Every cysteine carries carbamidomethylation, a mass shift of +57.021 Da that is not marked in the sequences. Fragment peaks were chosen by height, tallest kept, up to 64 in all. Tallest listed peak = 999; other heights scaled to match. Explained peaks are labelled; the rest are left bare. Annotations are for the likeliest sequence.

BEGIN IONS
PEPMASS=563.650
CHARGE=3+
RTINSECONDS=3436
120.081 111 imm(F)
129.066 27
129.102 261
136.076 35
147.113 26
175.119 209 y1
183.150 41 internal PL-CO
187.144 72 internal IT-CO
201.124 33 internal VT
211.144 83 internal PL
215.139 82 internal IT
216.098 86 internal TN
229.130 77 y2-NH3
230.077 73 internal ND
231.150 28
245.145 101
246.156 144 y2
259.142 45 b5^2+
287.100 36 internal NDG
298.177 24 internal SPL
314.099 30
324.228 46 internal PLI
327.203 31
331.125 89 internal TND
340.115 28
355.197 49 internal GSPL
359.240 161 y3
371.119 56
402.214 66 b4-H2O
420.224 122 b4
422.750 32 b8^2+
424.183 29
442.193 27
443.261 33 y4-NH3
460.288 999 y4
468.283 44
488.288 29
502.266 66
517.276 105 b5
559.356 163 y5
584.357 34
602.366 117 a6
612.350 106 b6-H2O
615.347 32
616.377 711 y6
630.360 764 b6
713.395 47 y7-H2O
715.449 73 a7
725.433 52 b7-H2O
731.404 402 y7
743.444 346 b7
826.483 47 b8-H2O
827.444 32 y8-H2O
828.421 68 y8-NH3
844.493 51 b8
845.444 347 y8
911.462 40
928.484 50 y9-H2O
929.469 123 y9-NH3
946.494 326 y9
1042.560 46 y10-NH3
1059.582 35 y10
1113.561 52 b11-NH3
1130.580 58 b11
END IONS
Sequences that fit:
1) KFGSPLITNDGVTIAR (prob. 99%)
Mods: none
Monoisotopic mass: 1687.9257 Da
Explained intensity: 88%
Bonds covered: 12 of 15
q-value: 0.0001
Protein's organism: Dehalobacter restrictus

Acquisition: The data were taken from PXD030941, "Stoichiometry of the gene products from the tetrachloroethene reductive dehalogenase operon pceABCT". The sample originates from Dehalobacter restrictus. The digesting enzyme was trypsin. Fragmentation by HCD; spectra measured on Orbitrap Exploris 480.